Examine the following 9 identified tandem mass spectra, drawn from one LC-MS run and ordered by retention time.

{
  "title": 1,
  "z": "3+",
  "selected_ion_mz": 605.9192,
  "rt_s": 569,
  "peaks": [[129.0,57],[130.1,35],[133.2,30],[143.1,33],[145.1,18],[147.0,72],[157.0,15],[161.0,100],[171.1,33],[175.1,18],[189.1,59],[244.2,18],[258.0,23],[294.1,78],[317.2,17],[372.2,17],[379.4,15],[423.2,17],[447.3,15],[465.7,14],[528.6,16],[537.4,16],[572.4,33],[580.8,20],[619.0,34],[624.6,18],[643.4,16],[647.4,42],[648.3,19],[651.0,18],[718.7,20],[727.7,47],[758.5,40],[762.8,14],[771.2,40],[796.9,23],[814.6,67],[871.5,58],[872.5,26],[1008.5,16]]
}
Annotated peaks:
- y1 +K, 147.0
- y2 +F, 294.1
- y3 +E, 423.2
- y4 +N, 537.4
- y7 +GYN, 871.5
- y8 +H, 1008.5
- y11 2+ +GGN, 619.0
- y12 2+ +G, 647.4
- y13 2+ +C(+57.02), 727.7
- y14 2+ +S, 771.2
- y16 3+ +SS, 572.4
- b2 +TS, 189.1
- y1-H2O, 129.0
- b2-H2O, 171.1
- b3-H2O, 258.0
- a2, 161.0
- y15 2+ or y6, 814.6
- y7 isotope, 872.5
Top hit: TSSSC(+57.02)GGGNHGYNNEFK, 99%
PTMs: carbamidomethylation on C5
Calculated mass: 1814.7278 Da
Bond coverage: 12 of 16
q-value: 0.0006

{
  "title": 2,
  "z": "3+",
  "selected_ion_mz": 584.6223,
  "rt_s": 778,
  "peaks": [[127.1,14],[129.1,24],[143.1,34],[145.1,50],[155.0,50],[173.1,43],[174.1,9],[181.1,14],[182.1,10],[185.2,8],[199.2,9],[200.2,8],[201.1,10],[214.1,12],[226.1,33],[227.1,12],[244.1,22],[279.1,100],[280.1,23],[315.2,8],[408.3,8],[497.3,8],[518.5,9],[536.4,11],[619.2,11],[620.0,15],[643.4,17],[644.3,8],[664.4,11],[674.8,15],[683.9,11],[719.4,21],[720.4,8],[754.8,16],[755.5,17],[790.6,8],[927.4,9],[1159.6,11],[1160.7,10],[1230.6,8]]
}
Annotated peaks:
- y2 +PY, 279.1
- y3 +E, 408.3
- y5 +KK, 664.4
- y11 2+, 619.2
- y12 2+ +E, 683.9
- y13 2+ +A, 719.4
- y14 2+ +A, 754.8
- y15 2+ +A, 790.6
- b2 +AT, 173.1
- b3 +A, 244.1
- b4 +A, 315.2
- y12-H2O 2+, 674.8
- b2-H2O, 155.0
- b3-H2O, 226.1
- b6-H2O, 497.3
- a2, 145.1
Top hit: ATAAAENSDGSIKKEPY, 99%
PTMs: none
Calculated mass: 1750.8374 Da
Bond coverage: 8 of 16
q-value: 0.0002

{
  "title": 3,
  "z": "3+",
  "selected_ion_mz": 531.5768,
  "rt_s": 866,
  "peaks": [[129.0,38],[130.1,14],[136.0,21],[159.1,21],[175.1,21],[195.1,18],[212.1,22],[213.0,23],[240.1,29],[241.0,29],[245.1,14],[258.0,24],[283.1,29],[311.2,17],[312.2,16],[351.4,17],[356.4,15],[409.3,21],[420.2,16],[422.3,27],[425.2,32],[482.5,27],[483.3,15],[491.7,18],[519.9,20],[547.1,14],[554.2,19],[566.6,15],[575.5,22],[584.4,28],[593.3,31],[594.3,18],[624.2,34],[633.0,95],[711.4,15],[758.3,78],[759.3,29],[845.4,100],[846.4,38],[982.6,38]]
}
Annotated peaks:
- y1 +R, 175.1
- y3 +YS, 425.2
- y4 +E, 554.2
- y5 2+ +F, 351.4
- y6 +G, 758.3
- y7 +S, 845.4
- y8 +H, 982.6
- y8 2+, 491.7
- y10 2+ +GQ, 584.4
- y11 2+ +P, 633.0
- y11 3+, 422.3
- b2 +QE, 258.0
- y2-NH3, 245.1
- b2-H2O, 240.1
- b3-H2O, 311.2
- b6-H2O, 593.3
- b8-H2O 2+, 409.3
- immonium Y, 136.0
- y6 isotope, 759.3
- y7 isotope, 846.4
Top hit: QEAPGQHSGFEYSR, 99%
PTMs: none
Calculated mass: 1591.7015 Da
Bond coverage: 10 of 13
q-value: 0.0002

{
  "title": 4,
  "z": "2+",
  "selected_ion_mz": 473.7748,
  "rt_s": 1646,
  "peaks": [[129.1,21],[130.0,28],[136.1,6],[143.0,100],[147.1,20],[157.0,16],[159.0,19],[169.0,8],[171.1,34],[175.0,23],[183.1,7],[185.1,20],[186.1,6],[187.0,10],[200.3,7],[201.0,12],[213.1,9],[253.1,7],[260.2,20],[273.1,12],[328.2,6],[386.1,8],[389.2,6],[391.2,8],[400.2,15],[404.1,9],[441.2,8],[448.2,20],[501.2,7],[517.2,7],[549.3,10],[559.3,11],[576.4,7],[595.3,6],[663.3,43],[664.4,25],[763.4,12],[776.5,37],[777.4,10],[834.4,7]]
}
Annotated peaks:
- y1 +K, 147.1
- y2 +L, 260.2
- y3 +M, 391.2
- y4 +G, 448.2
- y5 +Q, 576.4
- y6 +S, 663.3
- y7 +I, 776.5
- y7 2+, 389.2
- b2 +AV, 171.1
- y1-H2O, 129.1
- y1-NH3, 130.0
- y5-NH3, 559.3
- a2, 143.0
- y7 isotope, 777.4
Top hit: AVISQGMLK, 99%
PTMs: none
Calculated mass: 945.5317 Da
Bond coverage: 7 of 8
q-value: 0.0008

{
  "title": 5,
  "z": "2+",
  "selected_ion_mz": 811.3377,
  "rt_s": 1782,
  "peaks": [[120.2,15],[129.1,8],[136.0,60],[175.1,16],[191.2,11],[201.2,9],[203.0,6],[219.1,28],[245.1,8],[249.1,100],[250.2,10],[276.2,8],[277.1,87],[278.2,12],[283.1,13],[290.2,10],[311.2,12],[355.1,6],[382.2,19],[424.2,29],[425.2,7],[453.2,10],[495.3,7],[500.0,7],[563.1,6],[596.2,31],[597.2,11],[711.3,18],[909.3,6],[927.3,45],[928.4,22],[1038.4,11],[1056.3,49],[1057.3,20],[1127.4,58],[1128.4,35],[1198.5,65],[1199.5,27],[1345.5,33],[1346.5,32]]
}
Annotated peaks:
- y1 +R, 175.1
- y2 +T, 276.2
- y4 +C(+57.02)C(+57.02), 596.2
- y5 +D, 711.3
- y7 +DT, 927.3
- y8 +E, 1056.3
- y9 +A, 1127.4
- y10 +A, 1198.5
- y11 +F, 1345.5
- b2 +IY, 277.1
- b3 +F, 424.2
- b4 +A, 495.3
- y7-H2O, 909.3
- y8-H2O, 1038.4
- a2, 249.1
- immonium F, 120.2
- immonium Y, 136.0
- b3 isotope, 425.2
- y4 isotope, 597.2
- y7 isotope, 928.4
- y8 isotope, 1057.3
- y9 isotope, 1128.4
- y10 isotope, 1199.5
Top hit: IYFAAEDTDC(+57.02)C(+57.02)TR, 99%
PTMs: carbamidomethylation on C10 and carbamidomethylation on C11
Calculated mass: 1620.6548 Da
Bond coverage: 9 of 12
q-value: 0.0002

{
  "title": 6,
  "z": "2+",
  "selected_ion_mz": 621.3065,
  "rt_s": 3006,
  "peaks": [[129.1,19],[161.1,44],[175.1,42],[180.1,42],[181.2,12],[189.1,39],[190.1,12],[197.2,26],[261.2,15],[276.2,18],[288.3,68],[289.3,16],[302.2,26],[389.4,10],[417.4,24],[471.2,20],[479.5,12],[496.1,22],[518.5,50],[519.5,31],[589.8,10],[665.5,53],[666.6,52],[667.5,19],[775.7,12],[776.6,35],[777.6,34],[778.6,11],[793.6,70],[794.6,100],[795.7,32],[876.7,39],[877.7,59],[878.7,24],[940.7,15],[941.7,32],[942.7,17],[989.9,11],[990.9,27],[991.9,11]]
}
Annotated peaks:
- y1 +R, 175.1
- y2 +I, 288.3
- y3 +E, 417.4
- y4 +T, 518.5
- y5 +F, 665.5
- y6 +Q, 793.6
- y7 +M(+15.99), 940.7
- b2 +GM, 189.1
- b3 +L, 302.2
- a2, 161.1
Top hit: GMLM(+15.99)QFTEIR, 99%
PTMs: oxidation on M4
Calculated mass: 1240.5944 Da
Bond coverage: 8 of 9
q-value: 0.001

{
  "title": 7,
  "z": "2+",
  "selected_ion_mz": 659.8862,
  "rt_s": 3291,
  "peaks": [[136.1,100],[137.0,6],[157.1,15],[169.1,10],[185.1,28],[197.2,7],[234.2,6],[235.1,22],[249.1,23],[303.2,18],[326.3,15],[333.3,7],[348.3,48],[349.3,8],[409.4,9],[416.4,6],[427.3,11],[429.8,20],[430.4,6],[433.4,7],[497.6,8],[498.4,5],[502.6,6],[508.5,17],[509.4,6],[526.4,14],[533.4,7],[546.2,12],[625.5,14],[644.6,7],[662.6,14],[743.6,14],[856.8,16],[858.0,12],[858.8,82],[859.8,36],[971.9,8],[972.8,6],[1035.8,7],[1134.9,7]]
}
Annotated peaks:
- y2 +SK, 234.2
- y3 +V, 333.3
- y5 +TV, 533.4
- y6 +E, 662.6
- y8 +PV, 858.8
- y8 2+, 429.8
- y9 +L, 971.9
- y10 +Y, 1134.9
- b2 +LA, 185.1
- b3 +Y, 348.3
- y6-H2O, 644.6
- y7-H2O, 743.6
- a2, 157.1
- a4, 433.4
- immonium Y, 136.1
- y8 isotope, 859.8
- y9 isotope, 972.8
Top hit: LAYLPVETVVSK, 99%
PTMs: none
Calculated mass: 1317.7544 Da
Bond coverage: 7 of 11
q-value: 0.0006

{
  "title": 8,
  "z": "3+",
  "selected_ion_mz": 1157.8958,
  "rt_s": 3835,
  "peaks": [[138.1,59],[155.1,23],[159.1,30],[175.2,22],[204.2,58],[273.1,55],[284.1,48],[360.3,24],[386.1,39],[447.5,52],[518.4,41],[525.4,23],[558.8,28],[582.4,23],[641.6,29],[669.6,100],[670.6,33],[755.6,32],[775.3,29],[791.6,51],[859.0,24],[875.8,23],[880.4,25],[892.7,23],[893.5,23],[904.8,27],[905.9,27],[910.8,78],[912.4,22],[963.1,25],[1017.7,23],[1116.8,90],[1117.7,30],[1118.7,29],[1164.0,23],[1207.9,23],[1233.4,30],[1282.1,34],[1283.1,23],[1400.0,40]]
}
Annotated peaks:
- y1 +R, 175.2
- y3 +GQ, 360.3
- y4 +S, 447.5
- y5 +A, 518.4
- y7 +SW, 791.6
- y8 +L, 904.8
- y10 +PD, 1116.8
- y13 +GPE, 1400.0
- y23 2+, 1233.4
- b7, 669.6
- b10 +PGS, 910.8
- a7, 641.6
- immonium W, 159.1
- b7 isotope, 670.6
- y10 isotope, 1117.7
Top hit: GSQLPGEPGSPPPTQLWASGQGPEPDLSWASGQR, 90%
PTMs: none
Calculated mass: 3470.6491 Da
Bond coverage: 11 of 33
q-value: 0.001

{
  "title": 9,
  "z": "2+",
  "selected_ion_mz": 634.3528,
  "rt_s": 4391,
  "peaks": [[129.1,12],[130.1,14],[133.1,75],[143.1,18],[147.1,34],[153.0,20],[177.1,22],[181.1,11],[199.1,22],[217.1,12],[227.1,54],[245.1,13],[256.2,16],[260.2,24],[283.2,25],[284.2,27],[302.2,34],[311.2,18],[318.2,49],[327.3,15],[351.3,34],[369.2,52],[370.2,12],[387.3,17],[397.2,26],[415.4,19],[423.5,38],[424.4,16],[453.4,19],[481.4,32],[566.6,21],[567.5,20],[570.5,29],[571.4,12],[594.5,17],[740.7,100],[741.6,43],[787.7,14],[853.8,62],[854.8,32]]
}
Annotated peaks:
- y1 +K, 147.1
- y2 +I, 260.2
- y3 +Y, 423.5
- y4 +F, 570.5
- y6 +GL, 740.7
- y7 +L, 853.8
- b2 +ED, 245.1
- b3 +G, 302.2
- b4 +L, 415.4
- b2-H2O, 227.1
- b3-H2O, 284.2
- b4-H2O, 397.2
- a2, 217.1
- a4, 387.3
- y4 isotope, 571.4
- y6 isotope, 741.6
- y7 isotope, 854.8
Top hit: EDGLLGLFYIK, 99%
PTMs: none
Calculated mass: 1266.6860 Da
Bond coverage: 8 of 10
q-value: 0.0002

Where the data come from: Origin (species): Sus scrofa domesticus. Proteomics of seminal plasma extracellular vesicles from boars with extremely high or low sperm motility, to find protein biomarkers related to sperm motility. Twelve boars were studied, six per motility group. Enzyme used for proteolysis: trypsin. Acquisition: HCD on Orbitrap Fusion. Fragment m/z values are accurate only to about 0.5.